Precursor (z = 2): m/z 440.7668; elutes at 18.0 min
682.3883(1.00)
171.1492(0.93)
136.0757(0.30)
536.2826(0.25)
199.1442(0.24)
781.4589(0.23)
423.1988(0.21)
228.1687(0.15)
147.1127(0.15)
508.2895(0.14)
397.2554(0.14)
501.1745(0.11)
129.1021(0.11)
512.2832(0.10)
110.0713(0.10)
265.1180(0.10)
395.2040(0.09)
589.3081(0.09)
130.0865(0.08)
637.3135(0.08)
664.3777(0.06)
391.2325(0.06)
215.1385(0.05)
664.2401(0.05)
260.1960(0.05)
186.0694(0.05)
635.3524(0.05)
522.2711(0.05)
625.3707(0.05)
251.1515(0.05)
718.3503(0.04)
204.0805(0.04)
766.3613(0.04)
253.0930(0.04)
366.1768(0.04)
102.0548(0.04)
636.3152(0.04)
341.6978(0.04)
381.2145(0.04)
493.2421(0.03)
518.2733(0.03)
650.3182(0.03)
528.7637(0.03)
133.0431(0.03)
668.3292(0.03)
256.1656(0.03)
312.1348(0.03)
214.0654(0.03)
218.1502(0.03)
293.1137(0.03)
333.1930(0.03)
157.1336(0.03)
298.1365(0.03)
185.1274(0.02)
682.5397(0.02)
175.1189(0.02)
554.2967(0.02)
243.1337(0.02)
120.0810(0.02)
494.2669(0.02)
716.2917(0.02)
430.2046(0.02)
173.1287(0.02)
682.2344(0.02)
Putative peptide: VVGIDHIK
Match probability: 99%
Formula: C40H69N11O11 | Monoisotopic mass: 879.5178 Da | Error: +1.4 ppm | Bond coverage: 7 of 7
Fragment matches:
682.3883(1.00) (y6)
171.1492(0.93) (a2)
136.0757(0.30) (?)
536.2826(0.25) (?)
199.1442(0.24) (b2)
781.4589(0.23) (y7)
423.1988(0.21) (internal GIDH)
228.1687(0.15) (a3)
147.1127(0.15) (y1)
508.2895(0.14) (?)
397.2554(0.14) (y3)
501.1745(0.11) (?)
129.1021(0.11) (y1-H2O)
512.2832(0.10) (y4)
110.0713(0.10) (imm H)
265.1180(0.10) (?)
395.2040(0.09) (?)
589.3081(0.09) (?)
130.0865(0.08) (y1-NH3)
637.3135(0.08) (?)
664.3777(0.06) (y6-H2O)
391.2325(0.06) (y7++)
215.1385(0.05) (?)
664.2401(0.05) (?)
260.1960(0.05) (y2)
186.0694(0.05) (?)
635.3524(0.05) (?)
522.2711(0.05) (?)
625.3707(0.05) (y5)
251.1515(0.05) (internal HI)
718.3503(0.04) (?)
204.0805(0.04) (?)
766.3613(0.04) (?)
253.0930(0.04) (internal DH)
366.1768(0.04) (internal IDH)
102.0548(0.04) (?)
636.3152(0.04) (?)
341.6978(0.04) (y6++)
381.2145(0.04) (?)
493.2421(0.03) (?)
518.2733(0.03) (?)
650.3182(0.03) (?)
528.7637(0.03) (?)
133.0431(0.03) (?)
668.3292(0.03) (?)
256.1656(0.03) (b3)
312.1348(0.03) (?)
214.0654(0.03) (?)
218.1502(0.03) (?)
293.1137(0.03) (?)
333.1930(0.03) (?)
157.1336(0.03) (?)
298.1365(0.03) (?)
185.1274(0.02) (?)
682.5397(0.02) (?)
175.1189(0.02) (?)
554.2967(0.02) (?)
243.1337(0.02) (?)
120.0810(0.02) (?)
494.2669(0.02) (y4-H2O)
716.2917(0.02) (?)
430.2046(0.02) (?)
173.1287(0.02) (?)
682.2344(0.02) (?)

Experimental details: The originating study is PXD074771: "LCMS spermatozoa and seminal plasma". Organism(s): Equus caballus. Conditions of this sample: material: seminal plasma. The proteins were cleaved with trypsin. Tandem mass spectra were obtained on Q Exactive HF by means of HCD fragmentation.